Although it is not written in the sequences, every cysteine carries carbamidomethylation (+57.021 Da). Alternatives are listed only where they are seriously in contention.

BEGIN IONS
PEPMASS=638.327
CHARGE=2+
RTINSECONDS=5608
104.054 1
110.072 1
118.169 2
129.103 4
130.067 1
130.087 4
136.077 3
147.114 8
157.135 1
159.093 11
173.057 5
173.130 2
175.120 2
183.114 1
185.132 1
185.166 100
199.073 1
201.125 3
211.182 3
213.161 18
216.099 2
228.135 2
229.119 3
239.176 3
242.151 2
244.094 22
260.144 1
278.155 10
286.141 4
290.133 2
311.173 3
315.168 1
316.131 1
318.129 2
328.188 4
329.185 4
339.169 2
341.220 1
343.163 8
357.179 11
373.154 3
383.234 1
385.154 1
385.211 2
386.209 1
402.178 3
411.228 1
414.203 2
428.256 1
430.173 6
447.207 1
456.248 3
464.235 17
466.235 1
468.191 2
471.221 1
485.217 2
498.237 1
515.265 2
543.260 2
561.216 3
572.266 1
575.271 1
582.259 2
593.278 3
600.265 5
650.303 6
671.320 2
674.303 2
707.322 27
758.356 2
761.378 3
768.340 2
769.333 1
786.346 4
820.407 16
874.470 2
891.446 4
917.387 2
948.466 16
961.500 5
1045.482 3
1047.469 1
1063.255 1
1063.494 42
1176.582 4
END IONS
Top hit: VIDGALGGEWMK
Certainty: 0.99
Monoisotopic mass: 1274.6329 Da | Intensity explained: 79% | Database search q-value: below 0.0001 | Observed mass: 1274.639 Da | Order not shown by the fragments: none
Matched peaks: 104.05 imm(M), 129.10 y1-H2O, 130.09 y1-NH3, 147.11 y1, 159.09 imm(W), 173.06 int DG, 185.17 a2, 201.13 int ID-CO, 213.16 b2, 228.14 int LGG, 229.12 int ID, 242.15 int GAL, 244.09 int DGA, 260.14 y2-H2O, 278.16 y2, 286.14 int IDG, 290.13 int WM-CO, 316.13 int EW, 318.13 int WM, 328.19 b3, 357.18 int IDGA, 373.15 int GEW, 385.21 b4, 428.26 a5, 430.17 int GGEW, 447.21 y3-NH3, 456.25 b5, 464.24 y3, 575.27 y4-H2O, 593.28 y4, 650.30 y5, 707.32 y6, 820.41 y7, 891.45 y8, 948.47 y9, 1045.48 y10-H2O, 1063.49 y10, 1176.58 y11

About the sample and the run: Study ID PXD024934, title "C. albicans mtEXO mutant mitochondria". Sampled organism(s): Candida albicans. Sample details: material: isolated mitochondria; extract: FASP trypsin digest. Proteolytic enzyme: trypsin. The spectra come from LTQ Orbitrap Elite, and fragmentation was by HCD.